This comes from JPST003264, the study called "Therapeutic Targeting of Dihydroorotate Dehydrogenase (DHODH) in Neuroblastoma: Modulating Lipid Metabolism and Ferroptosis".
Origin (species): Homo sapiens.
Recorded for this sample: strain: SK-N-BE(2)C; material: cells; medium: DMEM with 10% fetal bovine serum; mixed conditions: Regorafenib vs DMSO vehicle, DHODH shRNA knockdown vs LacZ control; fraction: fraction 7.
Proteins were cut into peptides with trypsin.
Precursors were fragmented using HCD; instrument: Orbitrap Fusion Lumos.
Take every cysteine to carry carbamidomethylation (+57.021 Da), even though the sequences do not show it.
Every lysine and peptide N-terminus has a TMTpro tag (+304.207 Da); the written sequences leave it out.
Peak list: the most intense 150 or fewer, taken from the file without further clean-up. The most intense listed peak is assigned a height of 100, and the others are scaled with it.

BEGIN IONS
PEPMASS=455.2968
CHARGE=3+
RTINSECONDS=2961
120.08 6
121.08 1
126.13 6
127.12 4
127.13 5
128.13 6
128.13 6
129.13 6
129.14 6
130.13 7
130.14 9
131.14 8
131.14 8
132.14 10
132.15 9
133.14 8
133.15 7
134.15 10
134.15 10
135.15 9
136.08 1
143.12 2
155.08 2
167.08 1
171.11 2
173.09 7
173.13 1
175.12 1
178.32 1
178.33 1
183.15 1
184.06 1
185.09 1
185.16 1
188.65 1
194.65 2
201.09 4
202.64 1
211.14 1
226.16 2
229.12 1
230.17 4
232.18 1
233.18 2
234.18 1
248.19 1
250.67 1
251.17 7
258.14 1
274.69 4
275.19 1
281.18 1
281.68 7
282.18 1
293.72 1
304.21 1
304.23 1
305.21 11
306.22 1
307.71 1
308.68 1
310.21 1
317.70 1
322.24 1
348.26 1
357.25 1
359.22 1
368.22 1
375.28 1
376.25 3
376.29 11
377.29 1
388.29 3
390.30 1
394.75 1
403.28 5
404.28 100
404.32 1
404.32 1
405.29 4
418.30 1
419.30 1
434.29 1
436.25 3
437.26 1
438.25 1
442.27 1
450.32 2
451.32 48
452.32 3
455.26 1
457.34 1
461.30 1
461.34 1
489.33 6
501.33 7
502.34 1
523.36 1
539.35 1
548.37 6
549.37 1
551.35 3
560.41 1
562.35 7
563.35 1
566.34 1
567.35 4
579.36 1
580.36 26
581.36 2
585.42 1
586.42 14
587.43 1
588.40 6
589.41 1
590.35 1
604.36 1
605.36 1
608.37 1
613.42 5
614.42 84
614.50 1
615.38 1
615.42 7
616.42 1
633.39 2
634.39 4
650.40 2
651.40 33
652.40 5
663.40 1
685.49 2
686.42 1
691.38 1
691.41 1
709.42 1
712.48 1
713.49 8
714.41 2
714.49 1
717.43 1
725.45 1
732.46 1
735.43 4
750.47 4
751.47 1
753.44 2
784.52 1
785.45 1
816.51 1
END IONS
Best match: VPLVAEK
Estimated confidence: almost certain
Modifications: only the fixed ones | Theoretical neutral mass: 1362.8732 Da | Precursor error: -3.4 ppm | Share of listed intensity explained: 81% | Source protein: Glycine--tRNA ligase (GARS1, P41250) | Position in protein: 478-484 | Taxon: Homo sapiens | Precursor neutral mass: 1362.869 Da | Residues the ladder does not order: none
Peaks accounted for:
451.32,y_1 +K
226.16,y_1^2
580.36,y_2 +E
651.40,y_3 +A
750.47,y_4 +V
404.28,b_1 +V
501.33,b_2 +P
614.42,b_3 +L
713.49,b_4 +V
784.52,b_5 +A
434.29,y_1-17
562.35,y_2-18
281.68,y_2-18^2
633.39,y_3-18
732.46,y_4-18
376.29,a_1
586.42,a_3
685.49,a_4
143.12,internal-VA-28
171.11,internal-VA
173.09,internal-AE-28
183.15,internal-PL-28
201.09,internal-AE
211.14,internal-PL
310.21,internal-PLV
305.21,whole tag
126.13,tag reporter
127.12,tag reporter
127.13,tag reporter
128.13,tag reporter
128.13,tag reporter
129.13,tag reporter
129.14,tag reporter
130.13,tag reporter
130.14,tag reporter
131.14,tag reporter
131.14,tag reporter
132.14,tag reporter
132.15,tag reporter
133.14,tag reporter
133.15,tag reporter
134.15,tag reporter
134.15,tag reporter
135.15,tag reporter
282.18,y_2-18^2 13C
306.22,whole tag 13C
377.29,a_1 13C
405.29,b_1 13C
452.32,y_1 13C
502.34,b_2 13C
563.35,y_2-18 13C
581.36,y_2 13C
587.43,a_3 13C
615.42,b_3 13C
616.42,b_3 13C2
652.40,y_3 13C
714.49,b_4 13C
751.47,y_4 13C